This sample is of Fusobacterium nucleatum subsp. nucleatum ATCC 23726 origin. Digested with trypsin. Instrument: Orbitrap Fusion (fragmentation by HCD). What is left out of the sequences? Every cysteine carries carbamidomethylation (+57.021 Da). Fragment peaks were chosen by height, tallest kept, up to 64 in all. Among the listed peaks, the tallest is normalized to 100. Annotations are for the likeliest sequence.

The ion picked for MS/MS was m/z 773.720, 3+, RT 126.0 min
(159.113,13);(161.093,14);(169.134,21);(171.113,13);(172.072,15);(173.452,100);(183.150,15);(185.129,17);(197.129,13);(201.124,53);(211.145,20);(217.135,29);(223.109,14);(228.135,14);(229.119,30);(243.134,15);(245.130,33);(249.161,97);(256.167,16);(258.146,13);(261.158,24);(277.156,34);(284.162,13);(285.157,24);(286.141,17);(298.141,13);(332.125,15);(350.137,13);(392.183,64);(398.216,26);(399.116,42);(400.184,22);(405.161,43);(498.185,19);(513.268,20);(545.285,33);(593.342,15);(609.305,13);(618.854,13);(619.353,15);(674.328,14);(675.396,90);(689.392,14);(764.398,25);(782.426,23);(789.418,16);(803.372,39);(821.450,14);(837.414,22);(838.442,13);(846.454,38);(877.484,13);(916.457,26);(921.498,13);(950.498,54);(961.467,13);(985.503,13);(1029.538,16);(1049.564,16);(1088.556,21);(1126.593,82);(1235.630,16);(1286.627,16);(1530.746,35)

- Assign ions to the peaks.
  261.158 y2
398.216 y3
545.285 y4
674.328 y5
803.372 y6
916.457 y7
1029.538 y8
1126.593 y9
1286.627 y10
1530.746 y12
277.156 b2
392.183 b3
789.418 b7
249.161 a2
285.157 internal IGN
286.141 internal DIG
400.184 internal DIGN
405.161 internal PFC

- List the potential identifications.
  YLDIGNLPFCPLIEEFHNK, 99%